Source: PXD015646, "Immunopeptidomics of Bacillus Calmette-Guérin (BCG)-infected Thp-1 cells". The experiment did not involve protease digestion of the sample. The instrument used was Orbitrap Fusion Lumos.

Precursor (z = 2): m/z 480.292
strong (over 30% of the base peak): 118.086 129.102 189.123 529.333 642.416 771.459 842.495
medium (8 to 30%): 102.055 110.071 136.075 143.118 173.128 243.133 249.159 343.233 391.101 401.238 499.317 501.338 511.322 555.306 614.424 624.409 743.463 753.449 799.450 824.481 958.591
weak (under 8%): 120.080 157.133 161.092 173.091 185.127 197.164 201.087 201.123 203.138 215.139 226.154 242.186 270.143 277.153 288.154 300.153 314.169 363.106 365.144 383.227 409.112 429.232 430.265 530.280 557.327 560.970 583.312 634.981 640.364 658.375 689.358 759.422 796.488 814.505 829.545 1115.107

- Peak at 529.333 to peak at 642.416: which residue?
  That is a gap of 113.083, so it matches leucine or isoleucine (L/I) (residue mass 113.084).

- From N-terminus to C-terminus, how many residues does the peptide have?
  A total of 9 residues.

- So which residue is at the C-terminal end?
  V = valine.

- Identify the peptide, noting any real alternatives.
  KLTSVLEAV (prob. 99%)

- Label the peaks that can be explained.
  118.086 -> y1 +V | 189.123 -> y2 +A | 242.186 -> b2 +KL | 343.233 -> b3 +T | 430.265 -> b4 +S | 529.333 -> b5 +V | 642.416 -> b6 +L | 771.459 -> b7 +E | 842.495 -> b8 +A | 300.153 -> y3-18 | 511.322 -> b5-18 | 624.409 -> b6-18 | 753.449 -> b7-18 | 824.481 -> b8-18 | 501.338 -> a5 | 614.424 -> a6 | 743.463 -> a7 | 814.505 -> a8 | 173.091 -> int(EA-28) | 201.087 -> int(EA) | 215.139 -> int(LT) | 243.133 -> int(LE) | 270.143 -> int(TSV-18) | 288.154 -> int(TSV) | 314.169 -> int(LEA) | 401.238 -> int(LTSV) | 429.232 -> int(SVLE) | 102.055 -> imm. E

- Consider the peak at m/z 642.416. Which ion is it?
  m/z 642.416 is identified as b6, representing the first 6 residues (KLTSVL), charge 1+.

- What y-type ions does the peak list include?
  y1 and y2.

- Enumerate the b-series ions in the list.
  b2, b3, b4, b5, b6, b7 and b8.